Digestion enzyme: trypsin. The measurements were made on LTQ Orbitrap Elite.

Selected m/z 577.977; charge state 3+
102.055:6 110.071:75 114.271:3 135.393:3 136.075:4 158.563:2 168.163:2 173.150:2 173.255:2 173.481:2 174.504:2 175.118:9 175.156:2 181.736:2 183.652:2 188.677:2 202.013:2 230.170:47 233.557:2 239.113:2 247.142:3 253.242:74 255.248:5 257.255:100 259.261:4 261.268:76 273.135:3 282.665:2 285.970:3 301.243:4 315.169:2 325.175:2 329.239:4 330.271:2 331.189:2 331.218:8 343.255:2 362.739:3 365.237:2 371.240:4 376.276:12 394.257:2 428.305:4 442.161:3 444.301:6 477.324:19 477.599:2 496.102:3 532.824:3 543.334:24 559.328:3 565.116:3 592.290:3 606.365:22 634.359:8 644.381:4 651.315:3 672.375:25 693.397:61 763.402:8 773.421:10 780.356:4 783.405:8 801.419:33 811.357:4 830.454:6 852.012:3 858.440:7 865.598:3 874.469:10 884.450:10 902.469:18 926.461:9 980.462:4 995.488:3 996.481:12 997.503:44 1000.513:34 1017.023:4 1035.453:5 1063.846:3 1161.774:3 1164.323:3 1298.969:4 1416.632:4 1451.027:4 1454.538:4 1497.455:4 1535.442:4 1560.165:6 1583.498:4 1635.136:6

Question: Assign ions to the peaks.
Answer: 376.276 = y1 +K(+229.16); 477.324 = y2 +T; 606.365 = y3 +E; 693.397 = y4 +S; 830.454 = y5 +H; 329.239 = b1 +(+229.16)-V; 428.305 = b2 +V; 543.334 = b3 +D; 672.375 = b4 +E; 801.419 = b5 +E; 902.469 = b6 +T; 783.405 = b5-18; 884.450 = b6-18; 301.243 = a1; 644.381 = a4; 773.421 = a5; 874.469 = a6; 102.055 = immonium E; 110.071 = immonium H; 230.170 = intact tag

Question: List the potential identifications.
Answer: (+229.16)-VVDEETHSETK(+229.16)
Estimated probability: 99%
Runners-up: none

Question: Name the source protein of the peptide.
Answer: Receptor-interacting serine/threonine-protein kinase 1 (MGAL_10B040088, A0A8B6D6Q9), residues 350 to 360.